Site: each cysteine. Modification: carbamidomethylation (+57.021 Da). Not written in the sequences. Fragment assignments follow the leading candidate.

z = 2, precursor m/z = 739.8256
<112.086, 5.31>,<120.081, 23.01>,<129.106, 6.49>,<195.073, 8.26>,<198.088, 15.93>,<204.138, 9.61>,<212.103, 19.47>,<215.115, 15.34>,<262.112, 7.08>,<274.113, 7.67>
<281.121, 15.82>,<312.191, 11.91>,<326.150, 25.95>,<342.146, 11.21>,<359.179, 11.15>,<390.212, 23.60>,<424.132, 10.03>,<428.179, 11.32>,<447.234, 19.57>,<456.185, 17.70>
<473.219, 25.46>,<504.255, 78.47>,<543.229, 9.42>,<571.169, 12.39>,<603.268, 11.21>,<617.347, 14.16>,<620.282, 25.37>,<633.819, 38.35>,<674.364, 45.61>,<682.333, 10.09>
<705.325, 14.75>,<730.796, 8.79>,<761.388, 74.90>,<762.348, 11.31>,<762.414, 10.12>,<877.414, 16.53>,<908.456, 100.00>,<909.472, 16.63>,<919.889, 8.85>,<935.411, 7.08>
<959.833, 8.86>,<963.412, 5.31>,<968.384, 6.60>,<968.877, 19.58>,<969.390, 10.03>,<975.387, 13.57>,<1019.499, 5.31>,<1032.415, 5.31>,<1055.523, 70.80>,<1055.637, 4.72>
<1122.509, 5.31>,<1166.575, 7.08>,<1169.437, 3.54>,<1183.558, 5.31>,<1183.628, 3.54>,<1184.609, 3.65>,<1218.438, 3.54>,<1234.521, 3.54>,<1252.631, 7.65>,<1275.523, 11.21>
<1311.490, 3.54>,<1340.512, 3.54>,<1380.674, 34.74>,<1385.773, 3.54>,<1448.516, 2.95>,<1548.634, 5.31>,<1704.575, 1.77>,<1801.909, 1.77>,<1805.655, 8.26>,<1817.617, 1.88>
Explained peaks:
204.138 y2 +GK
390.212 y3 +W
447.234 y4 +G
504.255 y5 +G
617.347 y6 +I
674.364 y7 +G
761.388 y8 +S
908.456 y9 +F
1055.523 y10 +F
975.387 b9
1032.415 b10 +G
1275.523 b12 +GW
1166.575 y11-NH3
633.819 y12-H3PO4^2
198.088 b3-H3PO4
326.150 b4-H3PO4
473.219 b5-H3PO4
620.282 b6-H3PO4
877.414 b9-H3PO4
120.081 imm(F)
ID: GGT[+79.9663]QFFSGIGGWGK 99%
Molecular formula: C65H92N17O21P; Share of listed intensity explained: 59%; Bonds covered: 9 of 13; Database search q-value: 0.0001; Measured neutral mass: 1477.637 Da

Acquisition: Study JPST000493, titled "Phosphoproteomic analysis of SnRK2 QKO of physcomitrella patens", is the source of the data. The proteins had been digested by trypsin. The instrument in this experiment was TripleTOF 5600.